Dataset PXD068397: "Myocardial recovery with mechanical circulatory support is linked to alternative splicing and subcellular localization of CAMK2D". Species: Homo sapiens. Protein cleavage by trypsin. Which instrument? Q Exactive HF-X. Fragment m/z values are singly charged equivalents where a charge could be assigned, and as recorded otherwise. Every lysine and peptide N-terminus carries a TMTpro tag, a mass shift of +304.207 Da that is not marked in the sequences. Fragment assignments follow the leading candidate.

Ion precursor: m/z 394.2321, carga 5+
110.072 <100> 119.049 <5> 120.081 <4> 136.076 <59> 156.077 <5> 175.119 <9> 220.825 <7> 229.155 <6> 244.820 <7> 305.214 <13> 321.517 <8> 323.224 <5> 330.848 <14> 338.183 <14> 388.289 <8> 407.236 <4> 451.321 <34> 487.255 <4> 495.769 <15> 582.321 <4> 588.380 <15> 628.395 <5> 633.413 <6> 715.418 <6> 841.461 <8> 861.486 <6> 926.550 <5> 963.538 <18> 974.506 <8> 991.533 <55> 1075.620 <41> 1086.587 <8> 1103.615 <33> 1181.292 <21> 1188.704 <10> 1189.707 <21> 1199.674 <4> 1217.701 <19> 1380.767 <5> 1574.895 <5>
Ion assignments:
- y1, 451.321
- y2, 588.380
- b3^3, 244.820
- b4, 861.486
- b5^2, 495.769
- b5^3, 330.848
- b6, 1103.615
- b3-NH3, 715.418
- b5-NH3^2, 487.255
- b6-NH3, 1086.587
- b7-NH3, 1199.674
- a6, 1075.620
- immonium H, 110.072
- immonium Y, 136.076
- intact tag, 305.214
ID: RRDEELIYHK
Confidence: 99%
Mods: only the fixed ones; Calculated monoisotopic mass: 1966.1245 Da; Precursor mass error: -0.2 ppm; Share of listed intensity explained: 58%; Bond coverage: 6 of 9; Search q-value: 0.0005; Measured neutral mass: 1966.124 Da